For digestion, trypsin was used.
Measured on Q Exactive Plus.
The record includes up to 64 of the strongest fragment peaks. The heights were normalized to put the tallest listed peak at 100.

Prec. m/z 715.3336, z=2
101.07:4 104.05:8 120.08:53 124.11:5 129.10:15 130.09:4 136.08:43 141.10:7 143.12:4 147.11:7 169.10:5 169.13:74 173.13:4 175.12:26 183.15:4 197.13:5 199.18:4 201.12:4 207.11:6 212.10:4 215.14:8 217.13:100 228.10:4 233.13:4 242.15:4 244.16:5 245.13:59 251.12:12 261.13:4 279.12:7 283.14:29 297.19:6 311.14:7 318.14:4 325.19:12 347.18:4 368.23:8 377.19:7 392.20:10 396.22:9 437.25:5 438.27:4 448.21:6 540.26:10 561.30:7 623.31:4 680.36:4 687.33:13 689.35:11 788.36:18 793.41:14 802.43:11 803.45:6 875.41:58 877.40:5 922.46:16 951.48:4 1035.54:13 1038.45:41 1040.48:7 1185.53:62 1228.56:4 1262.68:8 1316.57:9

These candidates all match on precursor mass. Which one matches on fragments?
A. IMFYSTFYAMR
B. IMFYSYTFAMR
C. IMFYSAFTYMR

A, that is, IMFYSTFYAMR. Tally of matched b and y ions: 11 for A, 9 for B and 8 for C.

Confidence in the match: firm, 99%
Fragment annotation: a2+ (217.13); y9+ (1185.53); b2+ (245.13); y7+ (875.41); immonium F (120.08); immonium Y (136.08); y8+ (1038.45); int FY-CO (283.14); y1+ (175.12); y6+ (788.36); y5+ (687.33); int MF-CO (251.12); b3+ (392.20); y4+ (540.26); y10+ (1316.57); immonium M (104.05); int MF (279.12); int FY (311.14); y3+ (377.19)